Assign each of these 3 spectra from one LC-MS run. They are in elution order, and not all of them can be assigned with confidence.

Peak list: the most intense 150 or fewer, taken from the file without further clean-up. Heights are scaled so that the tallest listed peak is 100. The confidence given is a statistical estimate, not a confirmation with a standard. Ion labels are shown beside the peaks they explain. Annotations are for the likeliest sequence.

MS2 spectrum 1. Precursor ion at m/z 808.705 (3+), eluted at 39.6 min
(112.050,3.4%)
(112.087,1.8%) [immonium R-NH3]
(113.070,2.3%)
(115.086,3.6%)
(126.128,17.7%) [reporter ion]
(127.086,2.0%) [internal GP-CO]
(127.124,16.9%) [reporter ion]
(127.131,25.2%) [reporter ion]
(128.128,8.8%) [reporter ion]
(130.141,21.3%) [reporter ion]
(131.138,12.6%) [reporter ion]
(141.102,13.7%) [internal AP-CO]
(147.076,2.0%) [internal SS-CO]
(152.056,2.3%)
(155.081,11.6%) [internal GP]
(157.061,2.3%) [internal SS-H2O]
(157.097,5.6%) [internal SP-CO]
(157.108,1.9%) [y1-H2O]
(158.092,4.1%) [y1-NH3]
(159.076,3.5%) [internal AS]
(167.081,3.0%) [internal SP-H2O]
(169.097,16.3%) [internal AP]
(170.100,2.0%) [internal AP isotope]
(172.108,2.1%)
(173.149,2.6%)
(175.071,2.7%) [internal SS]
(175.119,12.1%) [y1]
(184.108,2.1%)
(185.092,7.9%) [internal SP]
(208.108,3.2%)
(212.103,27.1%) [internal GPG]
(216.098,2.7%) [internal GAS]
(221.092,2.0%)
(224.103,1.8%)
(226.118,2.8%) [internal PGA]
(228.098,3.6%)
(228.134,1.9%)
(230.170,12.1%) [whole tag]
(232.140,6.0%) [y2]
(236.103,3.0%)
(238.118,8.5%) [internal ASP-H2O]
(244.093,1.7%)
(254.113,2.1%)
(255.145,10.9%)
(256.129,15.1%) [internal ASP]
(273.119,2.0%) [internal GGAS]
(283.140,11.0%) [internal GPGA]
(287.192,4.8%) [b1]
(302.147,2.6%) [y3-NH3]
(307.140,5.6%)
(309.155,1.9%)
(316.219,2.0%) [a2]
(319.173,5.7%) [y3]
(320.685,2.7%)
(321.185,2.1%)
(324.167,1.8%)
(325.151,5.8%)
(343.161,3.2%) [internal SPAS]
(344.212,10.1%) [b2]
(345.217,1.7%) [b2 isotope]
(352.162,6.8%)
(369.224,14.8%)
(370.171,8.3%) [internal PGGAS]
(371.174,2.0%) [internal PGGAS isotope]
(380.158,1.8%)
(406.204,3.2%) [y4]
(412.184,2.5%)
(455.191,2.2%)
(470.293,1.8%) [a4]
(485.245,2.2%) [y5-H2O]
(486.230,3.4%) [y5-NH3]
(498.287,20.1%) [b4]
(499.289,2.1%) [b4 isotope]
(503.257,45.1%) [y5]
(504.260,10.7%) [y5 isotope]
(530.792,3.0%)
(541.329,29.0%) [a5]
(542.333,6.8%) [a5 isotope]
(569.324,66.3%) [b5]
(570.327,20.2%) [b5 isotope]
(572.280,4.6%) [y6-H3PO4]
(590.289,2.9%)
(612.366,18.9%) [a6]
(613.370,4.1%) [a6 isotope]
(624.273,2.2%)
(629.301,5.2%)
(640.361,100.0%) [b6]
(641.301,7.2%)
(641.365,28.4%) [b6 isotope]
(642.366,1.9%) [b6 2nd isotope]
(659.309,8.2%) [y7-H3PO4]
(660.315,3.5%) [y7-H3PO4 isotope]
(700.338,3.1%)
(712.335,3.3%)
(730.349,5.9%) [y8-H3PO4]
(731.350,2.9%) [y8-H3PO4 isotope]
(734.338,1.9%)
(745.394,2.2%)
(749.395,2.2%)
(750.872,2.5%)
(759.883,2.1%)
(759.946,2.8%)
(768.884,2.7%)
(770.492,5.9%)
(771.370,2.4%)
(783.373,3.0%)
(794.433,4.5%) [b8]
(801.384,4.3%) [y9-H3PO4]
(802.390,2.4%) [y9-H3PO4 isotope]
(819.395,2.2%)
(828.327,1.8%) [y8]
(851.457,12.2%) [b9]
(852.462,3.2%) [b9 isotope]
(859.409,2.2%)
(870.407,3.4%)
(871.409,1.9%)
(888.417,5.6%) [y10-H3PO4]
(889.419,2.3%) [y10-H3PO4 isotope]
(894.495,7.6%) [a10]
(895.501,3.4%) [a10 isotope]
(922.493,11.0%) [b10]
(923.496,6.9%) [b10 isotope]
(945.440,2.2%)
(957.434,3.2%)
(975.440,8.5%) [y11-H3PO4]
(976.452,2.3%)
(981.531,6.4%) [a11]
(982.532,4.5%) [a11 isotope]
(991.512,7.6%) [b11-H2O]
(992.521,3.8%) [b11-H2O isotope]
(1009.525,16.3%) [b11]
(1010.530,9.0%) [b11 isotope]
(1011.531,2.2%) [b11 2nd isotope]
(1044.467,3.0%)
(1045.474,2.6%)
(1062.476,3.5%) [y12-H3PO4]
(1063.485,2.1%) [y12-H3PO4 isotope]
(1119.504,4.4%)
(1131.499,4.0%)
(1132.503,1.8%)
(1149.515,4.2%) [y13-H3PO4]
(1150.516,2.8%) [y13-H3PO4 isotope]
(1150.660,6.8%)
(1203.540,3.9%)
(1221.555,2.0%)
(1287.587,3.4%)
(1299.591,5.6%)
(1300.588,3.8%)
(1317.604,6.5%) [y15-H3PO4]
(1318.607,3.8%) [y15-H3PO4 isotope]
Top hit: [TMT6plex]-GGPGAAPGGASPASSSSAASS[Phospho]PSSGR
Certainty: moderate, 65%
Next best: [TMT6plex]-GGPGAAPGGASPASSSSAAS[Phospho]SPSSGR, very low, 30%

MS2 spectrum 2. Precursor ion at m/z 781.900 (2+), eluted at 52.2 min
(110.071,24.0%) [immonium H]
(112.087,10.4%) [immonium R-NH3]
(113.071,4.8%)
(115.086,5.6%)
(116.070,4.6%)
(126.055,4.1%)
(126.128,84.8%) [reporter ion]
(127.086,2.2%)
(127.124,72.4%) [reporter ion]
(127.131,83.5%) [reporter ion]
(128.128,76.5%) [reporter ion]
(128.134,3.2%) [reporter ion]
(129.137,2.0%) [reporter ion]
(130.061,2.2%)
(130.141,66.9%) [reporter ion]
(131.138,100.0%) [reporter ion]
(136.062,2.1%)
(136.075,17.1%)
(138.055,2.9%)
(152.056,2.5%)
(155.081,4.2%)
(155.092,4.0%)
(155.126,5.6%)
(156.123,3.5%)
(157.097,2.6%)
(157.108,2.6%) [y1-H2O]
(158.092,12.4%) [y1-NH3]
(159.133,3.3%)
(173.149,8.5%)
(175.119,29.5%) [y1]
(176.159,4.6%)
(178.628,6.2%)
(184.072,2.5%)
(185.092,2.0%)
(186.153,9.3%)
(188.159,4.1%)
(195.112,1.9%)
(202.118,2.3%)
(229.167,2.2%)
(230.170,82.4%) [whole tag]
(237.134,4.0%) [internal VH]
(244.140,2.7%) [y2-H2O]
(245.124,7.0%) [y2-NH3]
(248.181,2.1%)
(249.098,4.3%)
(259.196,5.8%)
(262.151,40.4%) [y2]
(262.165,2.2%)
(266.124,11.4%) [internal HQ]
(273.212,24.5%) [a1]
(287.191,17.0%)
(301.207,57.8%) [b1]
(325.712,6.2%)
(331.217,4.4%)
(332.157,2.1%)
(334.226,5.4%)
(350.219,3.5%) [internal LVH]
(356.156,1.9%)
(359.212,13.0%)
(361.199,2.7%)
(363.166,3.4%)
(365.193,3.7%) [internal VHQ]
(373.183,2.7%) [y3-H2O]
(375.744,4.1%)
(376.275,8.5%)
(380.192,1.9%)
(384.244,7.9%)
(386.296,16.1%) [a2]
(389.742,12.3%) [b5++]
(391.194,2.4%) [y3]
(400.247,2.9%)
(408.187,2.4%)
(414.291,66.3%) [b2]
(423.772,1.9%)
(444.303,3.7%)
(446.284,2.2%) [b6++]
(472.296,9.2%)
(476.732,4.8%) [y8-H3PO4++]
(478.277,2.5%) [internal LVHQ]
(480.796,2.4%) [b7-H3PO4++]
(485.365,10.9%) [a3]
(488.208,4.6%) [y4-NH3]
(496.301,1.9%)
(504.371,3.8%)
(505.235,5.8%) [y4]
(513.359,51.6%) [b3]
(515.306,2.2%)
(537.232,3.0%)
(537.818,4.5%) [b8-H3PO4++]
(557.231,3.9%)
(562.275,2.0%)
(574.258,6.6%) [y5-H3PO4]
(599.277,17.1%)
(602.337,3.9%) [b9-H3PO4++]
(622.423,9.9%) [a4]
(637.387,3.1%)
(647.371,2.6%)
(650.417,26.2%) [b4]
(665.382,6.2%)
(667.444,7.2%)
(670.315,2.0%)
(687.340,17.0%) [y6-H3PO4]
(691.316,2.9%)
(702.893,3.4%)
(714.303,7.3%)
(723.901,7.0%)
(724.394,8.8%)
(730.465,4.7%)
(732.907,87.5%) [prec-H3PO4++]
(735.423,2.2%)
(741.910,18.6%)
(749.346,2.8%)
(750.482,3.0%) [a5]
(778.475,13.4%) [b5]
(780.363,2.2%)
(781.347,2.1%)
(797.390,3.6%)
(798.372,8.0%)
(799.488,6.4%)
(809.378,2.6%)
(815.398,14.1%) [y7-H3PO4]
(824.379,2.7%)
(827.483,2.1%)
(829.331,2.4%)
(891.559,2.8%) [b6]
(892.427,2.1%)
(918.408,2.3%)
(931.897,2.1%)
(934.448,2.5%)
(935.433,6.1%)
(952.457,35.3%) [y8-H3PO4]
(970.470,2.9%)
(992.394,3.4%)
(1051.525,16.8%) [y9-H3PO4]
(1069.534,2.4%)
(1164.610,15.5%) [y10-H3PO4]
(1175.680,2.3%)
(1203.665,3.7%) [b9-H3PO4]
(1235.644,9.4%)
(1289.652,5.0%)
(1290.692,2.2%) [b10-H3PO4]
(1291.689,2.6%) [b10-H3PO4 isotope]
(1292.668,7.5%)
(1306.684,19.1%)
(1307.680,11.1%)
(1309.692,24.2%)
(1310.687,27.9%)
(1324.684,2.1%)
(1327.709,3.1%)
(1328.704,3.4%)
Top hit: [TMT6plex]-ALVHQLS[Phospho]NESR
Certainty: very high, 99%

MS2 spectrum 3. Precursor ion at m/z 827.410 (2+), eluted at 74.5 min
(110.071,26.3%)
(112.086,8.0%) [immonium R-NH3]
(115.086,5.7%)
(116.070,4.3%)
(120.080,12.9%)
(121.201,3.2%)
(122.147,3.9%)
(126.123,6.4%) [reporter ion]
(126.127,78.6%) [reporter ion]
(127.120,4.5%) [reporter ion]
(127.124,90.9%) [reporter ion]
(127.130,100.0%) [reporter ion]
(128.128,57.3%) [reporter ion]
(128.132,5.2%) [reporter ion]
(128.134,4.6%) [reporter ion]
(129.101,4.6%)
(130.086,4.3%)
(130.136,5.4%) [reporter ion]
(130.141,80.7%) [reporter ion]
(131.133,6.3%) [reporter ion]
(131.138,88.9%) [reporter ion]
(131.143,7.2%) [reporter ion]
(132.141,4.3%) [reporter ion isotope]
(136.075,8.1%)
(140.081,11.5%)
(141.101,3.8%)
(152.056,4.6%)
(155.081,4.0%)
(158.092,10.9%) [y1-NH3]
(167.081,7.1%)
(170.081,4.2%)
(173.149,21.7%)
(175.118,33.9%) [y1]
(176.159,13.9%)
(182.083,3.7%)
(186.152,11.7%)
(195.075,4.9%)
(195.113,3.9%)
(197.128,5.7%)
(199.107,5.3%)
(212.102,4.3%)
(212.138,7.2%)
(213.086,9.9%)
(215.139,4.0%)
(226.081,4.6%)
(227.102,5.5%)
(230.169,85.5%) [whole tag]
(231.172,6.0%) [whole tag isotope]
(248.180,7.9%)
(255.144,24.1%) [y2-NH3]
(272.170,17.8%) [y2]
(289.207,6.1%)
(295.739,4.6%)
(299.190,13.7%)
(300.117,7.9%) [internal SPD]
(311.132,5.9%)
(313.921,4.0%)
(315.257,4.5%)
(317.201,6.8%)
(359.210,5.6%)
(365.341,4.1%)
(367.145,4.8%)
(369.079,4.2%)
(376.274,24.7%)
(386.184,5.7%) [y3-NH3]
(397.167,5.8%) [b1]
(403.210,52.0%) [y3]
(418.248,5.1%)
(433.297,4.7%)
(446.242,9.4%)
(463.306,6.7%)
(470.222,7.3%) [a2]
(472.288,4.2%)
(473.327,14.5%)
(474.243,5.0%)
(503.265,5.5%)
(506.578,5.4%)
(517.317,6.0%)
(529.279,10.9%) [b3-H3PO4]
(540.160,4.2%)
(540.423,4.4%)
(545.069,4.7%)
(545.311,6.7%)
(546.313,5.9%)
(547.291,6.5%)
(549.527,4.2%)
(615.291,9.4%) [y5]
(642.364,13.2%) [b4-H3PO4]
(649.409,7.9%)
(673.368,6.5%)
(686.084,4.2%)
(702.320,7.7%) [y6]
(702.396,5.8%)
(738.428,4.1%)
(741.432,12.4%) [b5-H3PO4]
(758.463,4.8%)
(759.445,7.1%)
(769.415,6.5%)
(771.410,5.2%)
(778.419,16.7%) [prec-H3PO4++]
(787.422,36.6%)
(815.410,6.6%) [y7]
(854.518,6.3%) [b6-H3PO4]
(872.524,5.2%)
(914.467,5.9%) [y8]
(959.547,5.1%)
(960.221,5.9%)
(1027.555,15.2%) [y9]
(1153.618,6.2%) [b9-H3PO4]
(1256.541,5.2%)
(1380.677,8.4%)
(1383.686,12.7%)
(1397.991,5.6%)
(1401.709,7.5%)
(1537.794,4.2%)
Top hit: [TMT6plex]-S[Phospho]TELVLSPDMPR
Certainty: moderate, 80%
Next best: [TMT6plex]-ST[Phospho]ELVLSPDMPR, very low, 20%

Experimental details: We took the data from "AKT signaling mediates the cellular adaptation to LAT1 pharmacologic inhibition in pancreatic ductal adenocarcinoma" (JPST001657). organism=Homo sapiens. Enzyme: trypsin. Source instrument: Q Exactive.